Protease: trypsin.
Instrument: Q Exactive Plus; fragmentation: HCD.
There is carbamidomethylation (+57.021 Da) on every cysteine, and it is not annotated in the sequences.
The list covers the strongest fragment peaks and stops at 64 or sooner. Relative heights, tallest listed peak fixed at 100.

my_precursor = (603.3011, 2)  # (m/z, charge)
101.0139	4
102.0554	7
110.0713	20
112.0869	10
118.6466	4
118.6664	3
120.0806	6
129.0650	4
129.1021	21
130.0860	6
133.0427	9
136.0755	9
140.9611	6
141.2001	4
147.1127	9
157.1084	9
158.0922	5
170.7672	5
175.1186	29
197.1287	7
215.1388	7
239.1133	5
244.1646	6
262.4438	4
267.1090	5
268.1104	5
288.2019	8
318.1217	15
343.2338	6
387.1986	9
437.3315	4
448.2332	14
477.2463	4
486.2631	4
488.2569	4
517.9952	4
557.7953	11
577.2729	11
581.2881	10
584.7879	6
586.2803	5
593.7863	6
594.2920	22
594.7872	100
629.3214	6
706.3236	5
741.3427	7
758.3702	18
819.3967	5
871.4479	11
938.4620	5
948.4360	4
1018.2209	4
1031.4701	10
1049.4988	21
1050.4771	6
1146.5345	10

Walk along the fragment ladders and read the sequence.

For the precursor at m/z 603.3011 in charge state 2+, the neutral mass is 1204.588 Da.

y ions read from the C-terminal end; the starting point is water plus a proton (19.018):
y1 175.1186: +156.1008 = R
y3 448.2332: +273.1146 = possibly C(+57.02) + L/I, or S + W
y4 577.2729: +129.0397 = E
y5 706.3236: +129.0507 = E
y6 819.3967: +113.0731 = L/I
y7 948.4360: +129.0393 = E
y8 1049.4988: +101.0628 = T
From the last y ion to the intact peptide (MH+): 156.10 = R

The b series is read from the N-terminus and starts from a proton (1.007):
b? 387.1986: +386.1913 = a stretch that the mass alone does not identify
b? 629.3214: +242.1228 = possibly E + L/I, or K + N
b? 758.3702: +129.0488 = E
b? 871.4479: +113.0777 = L/I
b? 1031.4701: +160.0222 = C(+57.02)
Subtracting water and the last b ion from MH+: 156.11 = R

The match is RTELEEICR (calculated mass 1204.587 Da). The ladders do not distinguish L from I.

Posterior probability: 99%
Peak assignments: 175.12 = y1, 448.23 = y3, 577.27 = y4, 706.32 = y5, 819.40 = y6, 948.44 = y7, 1049.50 = y8, 387.20 = b3, 629.32 = b5, 758.37 = b6, 871.45 = b7, 1031.47 = b8, 157.11 = y1-H2O, 158.09 = y1-NH3, 318.12 = y2-NH3, 741.34 = b6-NH3, 594.29 = parent-H2O^2, 594.79 = parent-NH3^2, 102.06 = immonium E, 112.09 = immonium R-NH3, 133.04 = immonium C(cam)